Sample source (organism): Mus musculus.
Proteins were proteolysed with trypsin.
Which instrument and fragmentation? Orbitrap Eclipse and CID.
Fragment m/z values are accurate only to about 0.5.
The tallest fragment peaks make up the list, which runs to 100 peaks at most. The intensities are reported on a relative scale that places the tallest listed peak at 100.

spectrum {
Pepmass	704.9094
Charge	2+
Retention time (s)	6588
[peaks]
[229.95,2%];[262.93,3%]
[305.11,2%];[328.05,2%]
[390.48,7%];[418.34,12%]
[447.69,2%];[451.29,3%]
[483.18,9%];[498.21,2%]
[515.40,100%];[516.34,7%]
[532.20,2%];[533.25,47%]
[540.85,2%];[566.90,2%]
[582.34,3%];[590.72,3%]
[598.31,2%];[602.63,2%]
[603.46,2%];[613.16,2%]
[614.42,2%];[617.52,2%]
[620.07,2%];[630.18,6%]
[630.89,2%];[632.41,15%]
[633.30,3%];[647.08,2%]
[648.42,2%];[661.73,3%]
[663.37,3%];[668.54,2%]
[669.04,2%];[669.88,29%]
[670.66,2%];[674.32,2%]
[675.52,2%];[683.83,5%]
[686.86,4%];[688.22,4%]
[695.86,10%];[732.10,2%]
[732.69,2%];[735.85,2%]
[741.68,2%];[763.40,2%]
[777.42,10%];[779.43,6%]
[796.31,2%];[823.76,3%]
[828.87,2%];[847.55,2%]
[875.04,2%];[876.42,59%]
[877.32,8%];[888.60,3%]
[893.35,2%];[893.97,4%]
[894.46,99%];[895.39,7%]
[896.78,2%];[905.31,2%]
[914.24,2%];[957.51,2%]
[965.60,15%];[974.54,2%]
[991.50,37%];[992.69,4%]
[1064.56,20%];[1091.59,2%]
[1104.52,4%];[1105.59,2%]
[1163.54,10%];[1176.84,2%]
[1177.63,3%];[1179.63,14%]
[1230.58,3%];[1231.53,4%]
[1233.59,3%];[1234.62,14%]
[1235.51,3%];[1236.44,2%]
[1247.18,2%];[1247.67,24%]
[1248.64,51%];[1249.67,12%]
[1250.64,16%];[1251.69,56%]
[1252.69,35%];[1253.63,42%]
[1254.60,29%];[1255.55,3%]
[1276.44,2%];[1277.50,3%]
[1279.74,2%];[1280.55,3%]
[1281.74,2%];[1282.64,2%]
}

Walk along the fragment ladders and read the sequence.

For the precursor at m/z 704.9094 in charge state 2+, the neutral mass is 1407.804 Da.

Start at 19.018 (water plus a proton) and follow the y series from the C-terminus:
y 515.40: +496.38 = unidentified residues
y 777.42: +262.02 = possibly D + F, or D + M(+15.99), or M + M, or V + Y (order not shown)
y 876.42: +99.00 = V
y 991.50: +115.08 = D
MH+ exceeds the last y ion by 417.31, corresponding to L/I with the terminal +304.21

b ions: N-terminus first, starting mass one proton (1.007):
b1 418.34: +417.33 = L/I with the terminal +304.21
b2 533.25: +114.91 = D
b3 632.41: +99.16 = V
b4 779.43: +147.02 = F
b5 894.46: +115.03 = D
b6 965.60: +71.14 = A
b7 1064.56: +98.96 = V
b8 1163.54: +98.98 = V
b9 1234.62: +71.08 = A
From: last b ion; to: whole peptide (MH+ - H2O); difference: 156.18 = R

Peptide matched to the spectrum: (+304.21)-LDVFDAVVAR, computed mass 1407.805 Da. Telling L from I takes more than these masses.

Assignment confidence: almost certain
Interpreted peaks: 418.34 b_1; 515.40 y_5; 516.34 y_5+i; 533.25 b_2; 614.42 b_3-H2O; 632.41 b_3; 633.30 b_3+i; 695.86 prec-H2O²⁺; 777.42 y_7; 779.43 b_4; 876.42 y_8; 877.32 y_8+i; 894.46 b_5; 895.39 b_5+i; 965.60 b_6; 974.54 y_9-NH3; 991.50 y_9; 992.69 y_9+i; 1064.56 b_7; 1163.54 b_8; 1234.62 b_9; 1235.51 b_9+i